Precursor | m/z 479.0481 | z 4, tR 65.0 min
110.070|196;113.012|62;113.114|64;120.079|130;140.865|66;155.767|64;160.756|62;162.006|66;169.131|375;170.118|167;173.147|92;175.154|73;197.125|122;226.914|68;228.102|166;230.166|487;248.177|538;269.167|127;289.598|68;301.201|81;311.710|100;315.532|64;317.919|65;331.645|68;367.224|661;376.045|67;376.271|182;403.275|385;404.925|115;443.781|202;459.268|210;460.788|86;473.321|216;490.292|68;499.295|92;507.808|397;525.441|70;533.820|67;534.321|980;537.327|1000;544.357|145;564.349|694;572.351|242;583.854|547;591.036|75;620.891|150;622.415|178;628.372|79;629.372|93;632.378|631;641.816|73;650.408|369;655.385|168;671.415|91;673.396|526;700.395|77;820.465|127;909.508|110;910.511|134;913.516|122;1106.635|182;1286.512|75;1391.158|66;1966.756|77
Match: (tmt)-ATGLTILQSGIRPK(tmt)
Probability correct: 0.99
Theoretical neutral mass: 1912.1875 Da
Bonds covered: 9 of 13
Protein's organism: Mus musculus
Measured neutral mass: 1912.163 Da
Fragment annotation:
110.070|196 (?);113.012|62 (?);113.114|64 (?);120.079|130 (?);140.865|66 (?);155.767|64 (?);160.756|62 (?);162.006|66 (?);169.131|375 (?);170.118|167 (?);173.147|92 (?);175.154|73 (?);197.125|122 (?);226.914|68 (?);228.102|166 (?);230.166|487 (intact tag);248.177|538 (?);269.167|127 (?);289.598|68 (?);301.201|81 (b1+);311.710|100 (?);315.532|64 (?);317.919|65 (?);331.645|68 (?);367.224|661 (?);376.045|67 (?);376.271|182 (y1+);403.275|385 (?);404.925|115 (?);443.781|202 (y6++);459.268|210 (b3+);460.788|86 (?);473.321|216 (y2+);490.292|68 (?);499.295|92 (y7-NH3++);507.808|397 (y7++);525.441|70 (?);533.820|67 (?);534.321|980 (?);537.327|1000 (?);544.357|145 (a4+);564.349|694 (y8++);572.351|242 (b4+);583.854|547 (?);591.036|75 (?);620.891|150 (y9++);622.415|178 (?);628.372|79 (?);629.372|93 (?);632.378|631 (?);641.816|73 (?);650.408|369 (?);655.385|168 (b5-H2O+);671.415|91 (y10++);673.396|526 (b5+);700.395|77 (?);820.465|127 (?);909.508|110 (?);910.511|134 (?);913.516|122 (?);1106.635|182 (?);1286.512|75 (?);1391.158|66 (?);1966.756|77 (?)

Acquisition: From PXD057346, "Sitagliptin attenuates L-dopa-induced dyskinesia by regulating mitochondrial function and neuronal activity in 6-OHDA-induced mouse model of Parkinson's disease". Derived from Mus musculus. The sample: run type: fraction series; material: striatum; mixed conditions: vehicle + L-dopa and sitagliptin + L-dopa; fraction: fraction 11. Enzymatic digestion was performed using trypsin. Acquired on Orbitrap Exploris 240 with HCD.